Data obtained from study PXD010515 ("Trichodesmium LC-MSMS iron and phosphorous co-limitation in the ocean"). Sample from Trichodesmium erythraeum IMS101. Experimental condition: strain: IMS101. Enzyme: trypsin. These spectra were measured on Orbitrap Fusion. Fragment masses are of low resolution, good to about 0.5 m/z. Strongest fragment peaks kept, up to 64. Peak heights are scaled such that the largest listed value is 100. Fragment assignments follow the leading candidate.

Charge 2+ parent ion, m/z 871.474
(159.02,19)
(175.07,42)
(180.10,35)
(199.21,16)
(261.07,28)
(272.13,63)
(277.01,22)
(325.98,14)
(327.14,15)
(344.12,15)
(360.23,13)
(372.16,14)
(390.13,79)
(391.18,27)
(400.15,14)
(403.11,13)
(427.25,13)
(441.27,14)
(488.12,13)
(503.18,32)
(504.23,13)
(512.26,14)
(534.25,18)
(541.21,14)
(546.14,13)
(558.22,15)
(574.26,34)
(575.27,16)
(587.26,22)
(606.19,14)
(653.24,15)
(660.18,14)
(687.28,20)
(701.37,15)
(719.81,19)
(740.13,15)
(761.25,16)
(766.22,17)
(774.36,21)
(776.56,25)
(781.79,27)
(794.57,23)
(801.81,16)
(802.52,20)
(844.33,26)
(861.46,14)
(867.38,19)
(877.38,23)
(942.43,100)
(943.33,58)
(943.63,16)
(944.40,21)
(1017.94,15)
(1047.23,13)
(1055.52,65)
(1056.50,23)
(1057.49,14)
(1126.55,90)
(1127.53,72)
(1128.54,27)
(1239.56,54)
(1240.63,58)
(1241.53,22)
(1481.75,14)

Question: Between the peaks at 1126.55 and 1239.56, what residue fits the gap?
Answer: Between the peaks lies a gap of 113.01, matching leucine or isoleucine (L/I), for which the residue mass is 113.08.

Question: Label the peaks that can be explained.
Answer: 175.07 = y1 | 403.11 = y3 | 587.26 = y5 | 942.43 = y8 | 1055.52 = y9 | 1126.55 = y10 | 1239.56 = y11 | 1481.75 = y13 | 261.07 = b2 | 390.13 = b3 | 503.18 = b4 | 687.28 = b6 | 272.13 = y2-H2O | 372.16 = b3-H2O | 391.18 = b3 isotope | 504.23 = b4 isotope | 943.33 = y8 isotope | 1056.50 = y9 isotope | 1127.53 = y10 isotope

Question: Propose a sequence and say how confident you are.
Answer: IM[Oxidation]ELIALPEEIALDR (confidence 99%)

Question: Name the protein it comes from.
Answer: Heat shock protein DnaJ-like (Tery_5067, Q10UV3), residues 252 to 266.